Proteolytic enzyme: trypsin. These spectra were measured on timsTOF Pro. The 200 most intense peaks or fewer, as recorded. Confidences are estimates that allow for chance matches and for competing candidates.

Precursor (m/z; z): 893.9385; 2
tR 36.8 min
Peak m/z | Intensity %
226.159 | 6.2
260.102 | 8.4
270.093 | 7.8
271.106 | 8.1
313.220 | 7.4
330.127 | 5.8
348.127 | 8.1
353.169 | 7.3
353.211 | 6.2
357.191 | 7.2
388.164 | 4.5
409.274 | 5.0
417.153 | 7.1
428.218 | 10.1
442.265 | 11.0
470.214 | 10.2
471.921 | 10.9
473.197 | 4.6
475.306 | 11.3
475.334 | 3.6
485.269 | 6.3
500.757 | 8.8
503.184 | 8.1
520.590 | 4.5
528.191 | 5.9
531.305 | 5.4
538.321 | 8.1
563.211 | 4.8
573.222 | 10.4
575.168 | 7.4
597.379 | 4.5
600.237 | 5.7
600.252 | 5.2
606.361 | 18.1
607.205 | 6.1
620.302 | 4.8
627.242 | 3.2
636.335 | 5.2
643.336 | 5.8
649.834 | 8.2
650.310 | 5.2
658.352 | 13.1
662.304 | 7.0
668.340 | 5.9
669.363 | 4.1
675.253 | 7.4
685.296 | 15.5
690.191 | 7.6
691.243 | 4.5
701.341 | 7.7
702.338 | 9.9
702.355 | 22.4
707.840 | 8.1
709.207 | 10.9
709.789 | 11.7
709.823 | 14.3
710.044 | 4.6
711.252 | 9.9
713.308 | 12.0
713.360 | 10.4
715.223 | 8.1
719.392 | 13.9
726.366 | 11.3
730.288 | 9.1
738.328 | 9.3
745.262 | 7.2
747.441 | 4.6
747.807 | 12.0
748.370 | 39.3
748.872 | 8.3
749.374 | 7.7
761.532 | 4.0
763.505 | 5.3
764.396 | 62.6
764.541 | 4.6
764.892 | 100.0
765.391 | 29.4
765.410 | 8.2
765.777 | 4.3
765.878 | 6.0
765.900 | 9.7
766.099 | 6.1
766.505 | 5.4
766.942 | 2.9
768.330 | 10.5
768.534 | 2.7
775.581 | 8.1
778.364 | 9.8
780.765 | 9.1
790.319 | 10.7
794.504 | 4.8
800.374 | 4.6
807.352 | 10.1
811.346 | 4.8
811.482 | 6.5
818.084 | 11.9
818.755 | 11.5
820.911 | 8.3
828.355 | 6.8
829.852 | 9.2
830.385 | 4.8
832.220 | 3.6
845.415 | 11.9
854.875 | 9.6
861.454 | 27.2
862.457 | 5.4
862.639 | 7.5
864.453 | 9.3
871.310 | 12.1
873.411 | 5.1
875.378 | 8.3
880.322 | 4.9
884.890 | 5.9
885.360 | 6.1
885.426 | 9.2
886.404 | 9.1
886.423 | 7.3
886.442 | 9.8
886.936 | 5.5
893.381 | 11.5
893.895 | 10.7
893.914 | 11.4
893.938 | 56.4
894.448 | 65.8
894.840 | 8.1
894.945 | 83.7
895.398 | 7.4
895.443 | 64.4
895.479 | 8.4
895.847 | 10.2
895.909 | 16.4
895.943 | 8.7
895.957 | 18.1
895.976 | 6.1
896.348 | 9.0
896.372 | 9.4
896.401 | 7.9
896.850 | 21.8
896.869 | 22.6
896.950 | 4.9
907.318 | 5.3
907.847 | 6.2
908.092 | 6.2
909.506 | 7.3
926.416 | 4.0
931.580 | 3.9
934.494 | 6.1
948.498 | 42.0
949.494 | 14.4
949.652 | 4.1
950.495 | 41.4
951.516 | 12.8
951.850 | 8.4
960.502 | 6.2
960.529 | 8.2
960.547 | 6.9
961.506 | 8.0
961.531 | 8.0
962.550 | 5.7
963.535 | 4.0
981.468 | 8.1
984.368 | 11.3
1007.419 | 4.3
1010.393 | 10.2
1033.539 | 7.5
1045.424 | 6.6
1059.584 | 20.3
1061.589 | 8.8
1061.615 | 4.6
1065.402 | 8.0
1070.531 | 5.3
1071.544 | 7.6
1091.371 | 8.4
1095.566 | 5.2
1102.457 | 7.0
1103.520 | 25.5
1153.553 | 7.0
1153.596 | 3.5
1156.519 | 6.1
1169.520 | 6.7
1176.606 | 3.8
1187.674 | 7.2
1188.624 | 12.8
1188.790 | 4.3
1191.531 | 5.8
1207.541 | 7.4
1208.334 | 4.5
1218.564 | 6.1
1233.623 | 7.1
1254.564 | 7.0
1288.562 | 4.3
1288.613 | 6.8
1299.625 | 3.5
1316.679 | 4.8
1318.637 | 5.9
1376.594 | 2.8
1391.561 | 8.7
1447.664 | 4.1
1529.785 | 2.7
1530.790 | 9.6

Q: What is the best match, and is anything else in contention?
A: MQPDQQVVINC(cam)SIVR (high)

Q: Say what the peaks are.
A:
| m/z | ion |
|---|---|
| 748.370 | y6 |
| 861.454 | y7 |
| 960.529 | y8 |
| 1059.584 | y9 |
| 658.352 | y11^2 |
| 764.396 | y13^2 |
| 260.102 | b2 |
| 600.237 | b5 |
| 926.416 | b8 |
| 1153.553 | b10 |
| 649.834 | y11-NH3^2 |
| 885.426 | p-NH3^2 |
| 893.938 | p^2 |
| 749.374 | y6 isotope |
| 764.892 | y13^2 isotope |
| 765.391 | y13^2 2nd isotope |
| 862.457 | y7 isotope |
| 894.448 | p^2 isotope |
| 894.945 | p^2 2nd isotope |
| 895.443 | p^2 3rd isotope |
| 961.531 | y8 isotope |

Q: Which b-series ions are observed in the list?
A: b2, b5, b8 and b10.